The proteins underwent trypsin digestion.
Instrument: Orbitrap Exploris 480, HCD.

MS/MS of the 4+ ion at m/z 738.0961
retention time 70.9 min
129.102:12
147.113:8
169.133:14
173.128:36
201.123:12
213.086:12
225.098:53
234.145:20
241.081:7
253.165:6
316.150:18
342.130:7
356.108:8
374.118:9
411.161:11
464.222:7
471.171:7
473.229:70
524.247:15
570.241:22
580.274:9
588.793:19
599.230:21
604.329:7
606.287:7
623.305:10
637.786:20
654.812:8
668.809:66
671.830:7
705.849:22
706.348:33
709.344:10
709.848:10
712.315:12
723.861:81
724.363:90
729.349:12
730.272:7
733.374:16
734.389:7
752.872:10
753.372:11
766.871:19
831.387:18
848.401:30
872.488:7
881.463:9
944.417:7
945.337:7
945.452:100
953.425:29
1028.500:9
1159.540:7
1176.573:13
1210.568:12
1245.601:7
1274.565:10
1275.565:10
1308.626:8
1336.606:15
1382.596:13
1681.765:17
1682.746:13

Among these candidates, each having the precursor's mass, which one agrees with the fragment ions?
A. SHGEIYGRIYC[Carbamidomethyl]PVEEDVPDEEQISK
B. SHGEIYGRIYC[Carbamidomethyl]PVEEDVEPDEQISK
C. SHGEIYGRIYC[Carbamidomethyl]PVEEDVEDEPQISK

Choice A (SHGEIYGRIYC[Carbamidomethyl]PVEEDVPDEEQISK). The counts of b and y ions that match are 19 for A, 17 for B and 16 for C.

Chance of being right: 0.99
Annotated peaks:
- y8+, 945.45
- y8++, 473.23
- b11++, 668.81
- b2+, 225.10
- int(IS-CO), 173.13
- y7+, 848.40
- b16++, 953.43
- int(PVEED), 570.24
- int(PDEEQ), 599.23
- y2+, 234.15
- b10++, 588.79
- b13++, 766.87
- b14++, 831.39
- y6+, 733.37
- b5+, 524.25
- b11+, 1336.61
- b10+, 1176.57
- int(IS), 201.12
- int(PDEEQI), 712.32
- int(PD), 213.09
- y1-H2O+, 129.10
- b4+, 411.16
- int(EED), 374.12
- y10++, 580.27
- y1+, 147.11
- int(EED-H2O), 356.11
- int(PDE), 342.13
- b16-H2O++, 944.42
- y10+, 1159.54
- y5+, 604.33
- y8-H2O++, 464.22
- int(PDEE), 471.17